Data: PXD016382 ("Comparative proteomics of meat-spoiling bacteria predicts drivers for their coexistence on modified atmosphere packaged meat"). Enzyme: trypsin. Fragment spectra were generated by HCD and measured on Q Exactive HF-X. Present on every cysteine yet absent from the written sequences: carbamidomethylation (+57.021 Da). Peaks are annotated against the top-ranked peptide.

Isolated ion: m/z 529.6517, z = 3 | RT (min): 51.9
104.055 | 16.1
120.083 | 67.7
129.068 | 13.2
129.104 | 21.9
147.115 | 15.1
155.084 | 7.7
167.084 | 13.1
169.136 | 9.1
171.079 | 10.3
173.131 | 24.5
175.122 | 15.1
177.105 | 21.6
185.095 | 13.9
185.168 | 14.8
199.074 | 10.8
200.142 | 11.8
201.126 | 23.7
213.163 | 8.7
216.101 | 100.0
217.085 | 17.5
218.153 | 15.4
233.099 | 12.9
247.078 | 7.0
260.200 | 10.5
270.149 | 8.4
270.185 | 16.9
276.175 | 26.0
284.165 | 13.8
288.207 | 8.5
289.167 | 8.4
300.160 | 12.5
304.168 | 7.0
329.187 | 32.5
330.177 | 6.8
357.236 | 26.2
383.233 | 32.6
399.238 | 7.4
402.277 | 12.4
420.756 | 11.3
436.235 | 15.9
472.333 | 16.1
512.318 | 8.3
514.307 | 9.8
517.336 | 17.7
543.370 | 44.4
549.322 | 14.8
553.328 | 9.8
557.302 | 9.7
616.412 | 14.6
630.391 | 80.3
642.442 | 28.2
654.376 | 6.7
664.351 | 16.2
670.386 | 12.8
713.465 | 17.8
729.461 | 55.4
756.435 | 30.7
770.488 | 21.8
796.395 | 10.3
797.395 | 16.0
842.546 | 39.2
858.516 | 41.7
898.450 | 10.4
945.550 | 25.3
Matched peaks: y1 +K at 147.115, y2 +I at 260.200, y6 at 616.412, y7 +P at 713.465, y7^2+ at 357.236, y8 +G at 770.488, b5 at 557.302, b6 +I at 670.386, y1-18 at 129.104, b5-18^2+ at 270.149, imm. F at 120.083
Suggested sequence: VAKEEIFGPVASVIK
P(correct): 99%
Other contenders: -
Formula: C74H123N17O21; Theoretical neutral mass: 1585.9079 Da; Error: +15.9 ppm; Explained intensity: 18%; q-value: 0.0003; Source protein: Putative aldehyde dehydrogenase AldA (BTBSAS_90104, A0A1D2JTI4); Location: 383-397
Likely co-fragmented peptide: LSSEVAAILR, 2+, precursor 529.82. Ions: y1 at 175.122, b2 at 201.126, y2 at 288.207, y4 at 472.333, y5 at 543.370, y6 at 642.442, y8 at 858.516, y9 at 945.550